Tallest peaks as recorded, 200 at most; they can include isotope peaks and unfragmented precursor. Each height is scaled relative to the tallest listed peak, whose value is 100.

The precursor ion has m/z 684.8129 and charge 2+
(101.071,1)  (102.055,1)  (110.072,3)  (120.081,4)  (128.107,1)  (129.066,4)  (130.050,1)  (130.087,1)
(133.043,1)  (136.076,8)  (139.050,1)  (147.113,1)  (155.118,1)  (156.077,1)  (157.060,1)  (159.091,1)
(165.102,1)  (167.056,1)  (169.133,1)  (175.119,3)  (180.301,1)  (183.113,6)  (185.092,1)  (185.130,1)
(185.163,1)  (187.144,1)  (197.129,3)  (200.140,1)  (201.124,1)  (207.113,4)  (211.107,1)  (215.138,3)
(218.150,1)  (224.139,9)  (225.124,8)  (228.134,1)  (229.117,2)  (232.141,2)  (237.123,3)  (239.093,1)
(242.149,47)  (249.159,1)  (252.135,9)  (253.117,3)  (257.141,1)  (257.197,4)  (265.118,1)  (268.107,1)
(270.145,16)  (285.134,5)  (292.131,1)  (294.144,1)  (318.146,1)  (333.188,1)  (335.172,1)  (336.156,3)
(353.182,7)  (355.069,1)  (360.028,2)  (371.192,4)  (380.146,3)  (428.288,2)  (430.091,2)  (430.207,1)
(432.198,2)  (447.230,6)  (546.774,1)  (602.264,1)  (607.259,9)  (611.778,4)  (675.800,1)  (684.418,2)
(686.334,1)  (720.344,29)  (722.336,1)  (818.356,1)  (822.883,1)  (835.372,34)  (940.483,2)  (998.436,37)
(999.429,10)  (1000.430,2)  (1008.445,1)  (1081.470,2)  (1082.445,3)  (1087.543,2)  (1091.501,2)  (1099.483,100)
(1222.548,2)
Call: (+42.01)-NITYDLC(+57.02)NTGR (80%)
Peak annotations:
1099.483,y(9)
242.149,a(2)
998.436,y(8)
835.372,y(7)
720.344,y(6)
270.145,b(2)
607.259,y(5)
252.135,b(2)-H2O
136.076,immonium Y
353.182,b(3)-H2O
447.230,y(4)
371.192,b(3)
129.066,a(1)
237.123,internal TY-CO
197.129,internal IT-H2O
253.117,b(2)-NH3
380.146,internal TYD
175.119,y(1)
215.138,internal IT
229.117,internal DL
232.141,y(2)
1081.470,y(9)-H2O
333.188,y(3)
157.060,b(1)
201.124,internal DL-CO
430.207,y(4)-NH3
265.118,internal TY
187.144,internal IT-CO
133.043,immonium C(cam)

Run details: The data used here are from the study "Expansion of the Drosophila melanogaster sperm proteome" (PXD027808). Sample from Drosophila melanogaster. Conditions of this sample: strain: w1118; material: sperm from seminal vesicles; time: 7 days old; medium: cornmeal medium. The digest was prepared with trypsin. Mass spectrometer used: Q Exactive.